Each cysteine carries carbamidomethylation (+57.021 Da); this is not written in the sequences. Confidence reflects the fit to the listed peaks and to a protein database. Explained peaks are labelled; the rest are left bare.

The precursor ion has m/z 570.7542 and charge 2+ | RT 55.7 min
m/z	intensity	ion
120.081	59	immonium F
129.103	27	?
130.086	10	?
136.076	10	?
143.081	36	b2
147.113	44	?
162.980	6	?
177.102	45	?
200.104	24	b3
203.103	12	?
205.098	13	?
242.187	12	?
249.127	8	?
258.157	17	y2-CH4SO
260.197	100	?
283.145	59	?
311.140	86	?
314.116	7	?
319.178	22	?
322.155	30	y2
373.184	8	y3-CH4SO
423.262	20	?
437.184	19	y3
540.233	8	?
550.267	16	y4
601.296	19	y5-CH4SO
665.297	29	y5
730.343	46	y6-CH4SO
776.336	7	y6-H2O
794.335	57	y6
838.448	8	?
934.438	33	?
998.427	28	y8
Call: AAGFEDIDM(ox)R
Conf.: 99%
Share of listed intensity explained: 43%
Protein match: Nicotinamide N-methyltransferase (BV898_14991, A0A9X6N9Q7)
Position in protein: 625-634
Protein's organism: Hypsibius exemplaris
Residues whose order the peaks leave open: M9-R10

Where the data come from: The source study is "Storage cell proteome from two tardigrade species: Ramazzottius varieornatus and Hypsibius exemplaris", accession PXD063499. The study covers Ramazzottius varieornatus and Hypsibius exemplaris. The sample: material: storage cells; treatment: starved 48 h. Digestion of the proteins employed trypsin. Note that the data were acquired on Orbitrap Exploris 480 with HCD fragmentation.